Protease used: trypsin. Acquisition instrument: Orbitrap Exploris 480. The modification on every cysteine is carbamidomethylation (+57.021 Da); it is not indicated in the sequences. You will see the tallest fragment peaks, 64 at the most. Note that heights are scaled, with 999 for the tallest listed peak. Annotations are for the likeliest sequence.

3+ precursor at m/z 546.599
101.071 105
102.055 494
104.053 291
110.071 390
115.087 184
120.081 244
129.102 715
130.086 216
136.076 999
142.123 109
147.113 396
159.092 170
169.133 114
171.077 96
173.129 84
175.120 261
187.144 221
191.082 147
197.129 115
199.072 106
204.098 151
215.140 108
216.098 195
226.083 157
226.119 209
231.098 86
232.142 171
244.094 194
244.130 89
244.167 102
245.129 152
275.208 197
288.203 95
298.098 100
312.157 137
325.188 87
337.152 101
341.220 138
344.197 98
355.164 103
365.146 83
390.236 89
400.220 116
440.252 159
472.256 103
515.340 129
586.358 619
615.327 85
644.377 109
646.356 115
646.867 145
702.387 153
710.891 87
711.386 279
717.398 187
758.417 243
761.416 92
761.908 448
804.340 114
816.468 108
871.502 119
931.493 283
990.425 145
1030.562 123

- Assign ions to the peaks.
  147.113 is y1, 275.208 is y2, 390.236 is y3, 586.358 is y5, 717.398 is y6, 816.468 is y7, 931.493 is y8, 1030.562 is y9, 244.094 is b2, 129.102 is y1-H2O, 130.086 is y1-NH3, 400.220 is y7-NH3 2+, 226.083 is b2-H2O, 216.098 is a2, 312.157 is int(PVD), 365.146 is int(SGGY), 440.252 is int(PVDK), 102.055 is imm(E), 104.053 is imm(M), 136.076 is imm(Y)

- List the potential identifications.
  NESGGYVDVMPVDKK
ID confidence: confident